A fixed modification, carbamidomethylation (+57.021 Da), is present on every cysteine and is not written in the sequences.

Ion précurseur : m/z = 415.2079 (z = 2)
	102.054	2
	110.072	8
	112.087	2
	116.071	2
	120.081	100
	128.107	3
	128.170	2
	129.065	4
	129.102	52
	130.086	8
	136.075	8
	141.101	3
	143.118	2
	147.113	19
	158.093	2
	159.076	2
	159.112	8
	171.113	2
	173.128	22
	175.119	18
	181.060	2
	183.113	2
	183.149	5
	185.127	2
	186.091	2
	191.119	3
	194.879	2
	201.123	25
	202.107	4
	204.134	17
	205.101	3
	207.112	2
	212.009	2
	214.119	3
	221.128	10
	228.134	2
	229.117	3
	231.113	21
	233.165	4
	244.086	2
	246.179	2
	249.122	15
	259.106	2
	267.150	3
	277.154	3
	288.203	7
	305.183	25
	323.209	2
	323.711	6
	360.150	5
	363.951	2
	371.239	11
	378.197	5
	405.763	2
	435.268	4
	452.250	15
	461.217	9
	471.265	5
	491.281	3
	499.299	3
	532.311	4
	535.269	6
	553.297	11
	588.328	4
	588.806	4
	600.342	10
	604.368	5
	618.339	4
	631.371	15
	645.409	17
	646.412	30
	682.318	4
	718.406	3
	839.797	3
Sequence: EFTFTGK
Probability correct: 0.98
Runners-up: none close
PTMs: none | Elemental formula: C39H56N8O12 | Monoisotopic mass: 828.4018 Da | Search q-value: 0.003 | Measured neutral mass: 828.401 Da
Identified fragments:
102.054	a_1
120.081	Imm-F
129.102	y_1-H2O
130.086	y_1-NH3
147.113	y_1
204.134	y_2
249.122	a_2
259.106	b_2-H2O
277.154	y_5 2+
305.183	y_3
360.150	b_3-H2O
452.250	y_4
553.297	y_5

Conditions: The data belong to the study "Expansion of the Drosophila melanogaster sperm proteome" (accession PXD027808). Organism of origin: Drosophila melanogaster. Recorded for this sample: strain: w1118; material: sperm from seminal vesicles; time: 7 days old; medium: cornmeal medium. Protease for the digest: trypsin. The peptides were measured on Q Exactive.